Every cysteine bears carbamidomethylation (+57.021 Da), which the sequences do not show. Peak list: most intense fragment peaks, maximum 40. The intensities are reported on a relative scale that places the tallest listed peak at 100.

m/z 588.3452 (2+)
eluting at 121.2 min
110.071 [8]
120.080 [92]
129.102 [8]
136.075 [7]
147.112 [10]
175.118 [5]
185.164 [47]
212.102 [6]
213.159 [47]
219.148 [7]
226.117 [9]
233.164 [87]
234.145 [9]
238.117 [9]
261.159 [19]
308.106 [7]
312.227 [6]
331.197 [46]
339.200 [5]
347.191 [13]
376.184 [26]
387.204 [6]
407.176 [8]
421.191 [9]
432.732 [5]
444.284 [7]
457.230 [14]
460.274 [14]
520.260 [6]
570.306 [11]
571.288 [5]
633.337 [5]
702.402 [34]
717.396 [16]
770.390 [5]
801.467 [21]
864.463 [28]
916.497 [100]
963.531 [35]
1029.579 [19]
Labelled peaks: 147.11 y1+ +K; 234.15 y2+ +S; 331.20 y3+ +P; 444.28 y4+ +L; 717.40 y6+ +CL; 864.46 y7+ +F; 432.73 y7++; 963.53 y8+ +V; 213.16 b2+ +VL; 312.23 b3+ +V; 1029.58 b9+; 129.10 y1-H2O+; 185.16 a2+; 308.11 FC internal; 387.20 CLL internal; 407.18 VFC internal; 421.19 FCL internal; 520.26 LVFC internal; 120.08 immonium F
Sequence: VLVFCLLPSK
P(correct): 99%
Formula: C56H94N12O13S
Intensity explained: 50%
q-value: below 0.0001
Protein match: Sorting nexin-25 (SNX25, Q9H3E2)
Precursor neutral mass: 1174.676 Da
Residues the ladder does not order: V1-L2, C5-L6

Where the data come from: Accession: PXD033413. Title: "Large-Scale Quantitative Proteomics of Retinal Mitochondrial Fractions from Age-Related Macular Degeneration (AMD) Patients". The material is from Homo sapiens. Sample details: material: retinal pigment epithelium, organelle-enriched fraction; clinical group: early AMD (Minnesota Grading System stage 2). Digested with trypsin. The peptides were measured on Orbitrap Fusion Lumos.